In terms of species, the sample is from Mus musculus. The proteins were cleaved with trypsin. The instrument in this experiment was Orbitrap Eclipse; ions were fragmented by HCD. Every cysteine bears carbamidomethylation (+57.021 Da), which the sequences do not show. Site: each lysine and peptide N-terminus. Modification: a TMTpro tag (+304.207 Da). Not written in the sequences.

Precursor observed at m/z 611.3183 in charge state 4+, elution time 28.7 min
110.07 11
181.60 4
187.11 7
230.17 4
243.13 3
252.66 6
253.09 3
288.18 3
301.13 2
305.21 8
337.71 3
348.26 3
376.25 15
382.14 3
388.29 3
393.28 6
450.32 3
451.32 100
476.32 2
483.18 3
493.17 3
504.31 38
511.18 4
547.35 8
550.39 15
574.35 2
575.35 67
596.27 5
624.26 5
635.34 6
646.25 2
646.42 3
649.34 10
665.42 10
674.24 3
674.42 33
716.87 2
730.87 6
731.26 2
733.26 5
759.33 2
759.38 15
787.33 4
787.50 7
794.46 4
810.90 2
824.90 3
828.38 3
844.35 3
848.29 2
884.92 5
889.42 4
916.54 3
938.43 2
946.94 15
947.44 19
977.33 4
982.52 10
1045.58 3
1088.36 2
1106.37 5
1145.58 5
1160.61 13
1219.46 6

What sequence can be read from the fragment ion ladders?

The precursor's neutral mass is 2441.244 Da, given m/z 611.3183 and charge 4+.

The y series is read from the C-terminus and starts from water plus a proton (19.018):
y1 451.32: +432.30 = K(+304.21)
y2 550.39: +99.07 = V
y3 665.42: +115.03 = D
y4 794.46: +129.04 = E
y6 982.52: +188.06 = a gap (could be G + M, or S + T, in either order)
y7 1145.58: +163.06 = Y
Step from the last y ion to MH+: 1296.67 = a gap that this step does not resolve

b series, N-terminal end first, starting from the mass of a proton (1.007):
b1 376.25: +375.24 = A with the terminal +304.21
b2 504.31: +128.06 = Q
b3 575.35: +71.04 = A
b4 674.42: +99.07 = V
b5 787.50: +113.08 = L/I
b6 916.54: +129.04 = E
b7 1045.58: +129.04 = E
b8 1160.61: +115.03 = D

b 1160.61 plus y 1145.58 differs from the neutral mass plus two protons by 137.07 = H

The steps fix AQAVLEEDHY[gap 188.06]EDVK, where a mass stands for residues that they leave open. L is written for L/I.

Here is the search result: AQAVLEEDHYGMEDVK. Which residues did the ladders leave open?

188.06 Da is GM, whose residues add up to 188.062.
Its calculated mass is 2441.239 Da, and the precursor gives 2441.244.

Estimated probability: 0.99
Fragment assignments: 451.32 is y1, 550.39 is y2, 665.42 is y3, 794.46 is y4, 982.52 is y6, 1145.58 is y7, 828.38 is y11++, 884.92 is y12++, 376.25 is b1, 504.31 is b2, 575.35 is b3, 674.42 is b4, 787.50 is b5, 916.54 is b6, 1045.58 is b7, 1160.61 is b8, 649.34 is b9++, 730.87 is b10++, 759.38 is b11++, 824.90 is b12++, 889.42 is b13++, 946.94 is b14++, 938.43 is b14-NH3++, 348.26 is a1, 476.32 is a2, 547.35 is a3, 646.42 is a4, 243.13 is internal LE, 253.09 is internal DH, 301.13 is internal HY, 382.14 is internal EDH, 511.18 is internal EEDH, 110.07 is imm. H, 305.21 is cleaved tag, 947.44 is b14++ iso1